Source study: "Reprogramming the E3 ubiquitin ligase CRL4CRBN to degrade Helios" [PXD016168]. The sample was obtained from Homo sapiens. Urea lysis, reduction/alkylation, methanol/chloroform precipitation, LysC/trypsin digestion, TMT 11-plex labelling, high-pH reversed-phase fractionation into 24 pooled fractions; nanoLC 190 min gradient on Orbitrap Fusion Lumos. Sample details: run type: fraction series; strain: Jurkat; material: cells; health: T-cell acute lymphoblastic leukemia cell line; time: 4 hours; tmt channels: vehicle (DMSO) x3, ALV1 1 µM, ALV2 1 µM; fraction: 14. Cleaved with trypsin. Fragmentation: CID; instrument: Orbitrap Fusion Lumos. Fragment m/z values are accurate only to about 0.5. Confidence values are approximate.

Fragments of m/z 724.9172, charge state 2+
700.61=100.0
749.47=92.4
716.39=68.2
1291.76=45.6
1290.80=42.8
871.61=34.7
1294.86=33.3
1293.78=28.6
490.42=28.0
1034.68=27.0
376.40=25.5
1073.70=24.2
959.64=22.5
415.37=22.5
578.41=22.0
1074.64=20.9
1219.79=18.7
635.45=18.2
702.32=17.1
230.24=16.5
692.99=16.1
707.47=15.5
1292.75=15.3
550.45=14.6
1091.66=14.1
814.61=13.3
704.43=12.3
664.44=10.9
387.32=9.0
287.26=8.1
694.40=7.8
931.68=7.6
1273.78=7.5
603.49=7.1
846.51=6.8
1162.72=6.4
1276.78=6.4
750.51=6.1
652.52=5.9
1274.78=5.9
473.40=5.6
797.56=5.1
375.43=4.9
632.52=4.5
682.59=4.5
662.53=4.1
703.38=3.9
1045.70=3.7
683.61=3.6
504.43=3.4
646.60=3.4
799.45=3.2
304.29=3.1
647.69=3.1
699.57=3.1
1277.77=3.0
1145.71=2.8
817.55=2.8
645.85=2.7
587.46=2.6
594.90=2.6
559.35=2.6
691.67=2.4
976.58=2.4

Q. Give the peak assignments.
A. y1 376.40 | y2 490.42 | y3 603.49 | y4 700.61 | y5 814.61 | y6 871.61 | y7 1034.68 | y8 1162.72 | b1 287.26 | b2 415.37 | b3 578.41 | b4 635.45 | b5 749.47 | b6 846.51 | b7 959.64 | b8 1073.70 | y2-NH3 473.40 | y4-H2O 682.59 | y5-NH3 797.56 | y8-NH3 1145.71 | a2 387.32 | a3 550.45 | a7 931.68 | a8 1045.70 | precursor-H2O++ 716.39 | b5 isotope 750.51 | b8 isotope 1074.64

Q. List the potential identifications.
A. [TMT6plex]-GQYGNPLNK[TMT6plex] - 0.99

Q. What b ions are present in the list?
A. b1, b2, b3, b4, b5, b6, b7 and b8.